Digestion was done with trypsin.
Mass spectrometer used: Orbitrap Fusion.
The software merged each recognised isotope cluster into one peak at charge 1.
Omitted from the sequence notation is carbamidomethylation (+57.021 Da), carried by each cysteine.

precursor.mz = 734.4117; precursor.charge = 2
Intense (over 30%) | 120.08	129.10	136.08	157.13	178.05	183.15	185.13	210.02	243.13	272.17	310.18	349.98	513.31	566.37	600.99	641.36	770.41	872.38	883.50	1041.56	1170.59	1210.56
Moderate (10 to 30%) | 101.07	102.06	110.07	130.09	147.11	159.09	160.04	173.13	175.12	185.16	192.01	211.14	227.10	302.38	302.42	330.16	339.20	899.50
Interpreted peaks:
y2	272.17
y4	513.31
y5	641.36
y6	770.41
y7	883.50
y9	1041.56
y10	1170.59
b2	185.13
a2	157.13
int LES	330.16
imm Q	101.07
imm E	102.06
Putative peptide: LALESALEQLQRP
Reliability: very high, 99%
Mods: none
Monoisotopic mass: 1466.8093 Da
Precursor error: -0.3 ppm
Matched intensity: 34%
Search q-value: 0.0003
Order not shown by the fragments: L1-A2, S5-A6, L10-Q11, R12-P13